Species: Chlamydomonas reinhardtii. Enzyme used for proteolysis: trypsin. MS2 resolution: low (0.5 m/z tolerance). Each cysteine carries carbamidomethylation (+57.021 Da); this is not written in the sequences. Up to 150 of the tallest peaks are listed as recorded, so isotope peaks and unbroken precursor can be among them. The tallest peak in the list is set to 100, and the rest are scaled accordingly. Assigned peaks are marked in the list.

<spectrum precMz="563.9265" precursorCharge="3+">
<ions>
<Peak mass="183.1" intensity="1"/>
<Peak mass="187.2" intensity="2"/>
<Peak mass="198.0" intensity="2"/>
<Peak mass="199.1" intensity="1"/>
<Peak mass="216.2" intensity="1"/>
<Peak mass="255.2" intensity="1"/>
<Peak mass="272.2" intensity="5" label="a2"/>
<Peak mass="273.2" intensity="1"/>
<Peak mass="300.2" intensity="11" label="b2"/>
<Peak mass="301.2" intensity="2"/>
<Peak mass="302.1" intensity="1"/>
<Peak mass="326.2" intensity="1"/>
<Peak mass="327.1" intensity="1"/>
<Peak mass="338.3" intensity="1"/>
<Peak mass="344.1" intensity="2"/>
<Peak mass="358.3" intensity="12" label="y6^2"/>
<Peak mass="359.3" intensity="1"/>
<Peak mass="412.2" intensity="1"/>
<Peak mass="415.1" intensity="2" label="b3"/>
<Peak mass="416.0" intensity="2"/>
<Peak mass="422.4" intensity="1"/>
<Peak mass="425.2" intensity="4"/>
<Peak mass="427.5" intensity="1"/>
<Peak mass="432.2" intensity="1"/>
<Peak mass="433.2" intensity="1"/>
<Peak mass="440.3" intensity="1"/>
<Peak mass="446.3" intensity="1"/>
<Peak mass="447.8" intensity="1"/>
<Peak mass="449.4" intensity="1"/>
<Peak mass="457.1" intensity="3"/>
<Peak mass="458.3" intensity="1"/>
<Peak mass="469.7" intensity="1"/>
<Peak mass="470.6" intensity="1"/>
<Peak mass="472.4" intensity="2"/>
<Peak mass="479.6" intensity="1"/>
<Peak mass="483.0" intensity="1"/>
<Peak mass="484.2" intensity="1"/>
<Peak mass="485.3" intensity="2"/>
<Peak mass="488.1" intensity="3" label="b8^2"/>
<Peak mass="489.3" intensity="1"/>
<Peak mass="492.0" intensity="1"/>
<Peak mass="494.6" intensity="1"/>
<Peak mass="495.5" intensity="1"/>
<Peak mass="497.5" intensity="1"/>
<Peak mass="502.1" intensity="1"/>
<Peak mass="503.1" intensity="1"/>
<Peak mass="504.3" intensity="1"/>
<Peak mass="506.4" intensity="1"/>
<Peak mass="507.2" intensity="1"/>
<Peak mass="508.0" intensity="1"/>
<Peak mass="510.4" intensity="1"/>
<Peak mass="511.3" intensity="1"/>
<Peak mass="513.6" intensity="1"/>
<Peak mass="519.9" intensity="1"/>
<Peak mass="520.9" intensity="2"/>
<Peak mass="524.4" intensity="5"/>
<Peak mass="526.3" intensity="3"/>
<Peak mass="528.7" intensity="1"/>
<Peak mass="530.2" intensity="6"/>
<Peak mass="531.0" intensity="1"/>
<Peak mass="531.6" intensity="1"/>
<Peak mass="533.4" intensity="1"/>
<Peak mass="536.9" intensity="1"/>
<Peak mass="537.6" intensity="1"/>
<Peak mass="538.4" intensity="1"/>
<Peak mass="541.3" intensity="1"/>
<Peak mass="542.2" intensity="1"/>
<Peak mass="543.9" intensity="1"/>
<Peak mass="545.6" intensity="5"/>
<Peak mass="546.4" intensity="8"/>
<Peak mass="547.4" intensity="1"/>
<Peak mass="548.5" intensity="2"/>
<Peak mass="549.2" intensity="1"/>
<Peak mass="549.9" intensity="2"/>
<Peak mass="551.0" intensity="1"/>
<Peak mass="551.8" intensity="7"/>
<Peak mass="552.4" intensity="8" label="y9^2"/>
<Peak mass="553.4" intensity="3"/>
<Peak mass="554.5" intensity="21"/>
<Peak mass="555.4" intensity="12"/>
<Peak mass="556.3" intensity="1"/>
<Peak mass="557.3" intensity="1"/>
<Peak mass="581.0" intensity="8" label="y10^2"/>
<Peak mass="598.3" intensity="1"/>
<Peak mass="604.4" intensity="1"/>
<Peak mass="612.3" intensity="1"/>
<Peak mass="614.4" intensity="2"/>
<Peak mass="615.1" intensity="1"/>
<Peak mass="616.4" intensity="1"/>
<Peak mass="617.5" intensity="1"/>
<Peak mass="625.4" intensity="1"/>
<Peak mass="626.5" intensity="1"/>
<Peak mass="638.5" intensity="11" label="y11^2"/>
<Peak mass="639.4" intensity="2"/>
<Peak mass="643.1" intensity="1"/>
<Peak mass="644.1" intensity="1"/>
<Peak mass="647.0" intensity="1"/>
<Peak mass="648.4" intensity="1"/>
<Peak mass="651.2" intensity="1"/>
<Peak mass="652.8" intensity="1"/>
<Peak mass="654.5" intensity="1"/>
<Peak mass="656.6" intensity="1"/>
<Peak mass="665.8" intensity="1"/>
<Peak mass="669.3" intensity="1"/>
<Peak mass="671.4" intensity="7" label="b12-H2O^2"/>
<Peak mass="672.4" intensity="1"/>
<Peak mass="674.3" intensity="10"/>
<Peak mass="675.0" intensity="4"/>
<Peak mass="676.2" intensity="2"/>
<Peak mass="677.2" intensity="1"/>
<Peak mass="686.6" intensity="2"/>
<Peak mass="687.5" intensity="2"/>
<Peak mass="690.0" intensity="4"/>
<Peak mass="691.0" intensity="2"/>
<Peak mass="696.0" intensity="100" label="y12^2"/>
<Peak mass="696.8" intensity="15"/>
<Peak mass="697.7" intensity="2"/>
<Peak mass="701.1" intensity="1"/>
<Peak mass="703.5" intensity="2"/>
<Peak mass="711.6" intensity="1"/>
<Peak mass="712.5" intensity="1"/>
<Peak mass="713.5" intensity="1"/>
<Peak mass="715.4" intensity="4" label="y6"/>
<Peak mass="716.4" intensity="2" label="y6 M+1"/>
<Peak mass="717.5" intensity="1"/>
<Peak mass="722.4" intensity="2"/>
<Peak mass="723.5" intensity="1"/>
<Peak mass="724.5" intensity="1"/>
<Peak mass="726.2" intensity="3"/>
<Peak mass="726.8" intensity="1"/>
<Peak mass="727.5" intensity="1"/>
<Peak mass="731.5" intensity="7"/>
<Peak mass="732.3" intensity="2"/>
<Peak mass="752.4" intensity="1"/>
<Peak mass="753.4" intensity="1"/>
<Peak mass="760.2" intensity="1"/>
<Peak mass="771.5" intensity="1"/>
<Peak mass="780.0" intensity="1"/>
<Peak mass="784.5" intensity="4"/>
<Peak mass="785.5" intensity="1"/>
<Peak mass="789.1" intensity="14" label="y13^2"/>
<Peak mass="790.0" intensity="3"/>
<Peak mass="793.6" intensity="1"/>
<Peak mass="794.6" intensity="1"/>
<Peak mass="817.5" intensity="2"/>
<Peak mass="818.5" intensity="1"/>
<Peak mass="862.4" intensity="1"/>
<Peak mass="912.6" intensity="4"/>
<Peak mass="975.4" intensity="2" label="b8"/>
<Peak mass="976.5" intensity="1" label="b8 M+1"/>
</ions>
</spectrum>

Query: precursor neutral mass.
The calculation (m/z − 1.00728) × 3 returns 1688.758 Da.

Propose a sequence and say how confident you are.
LWDDGCIDPADTRR
P(correct): 99%
Also possible: none

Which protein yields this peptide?
methylcrotonoyl-CoA carboxylase (CHLRE_03g181200v5, A0A2K3DXT5), residues 570 to 583.

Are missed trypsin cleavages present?
Uncut after R13; total 1.

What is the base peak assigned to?
The identity of the m/z 696.0 peak is y12^2: the last 12 residues (DDGCIDPADTRR), charge 2+.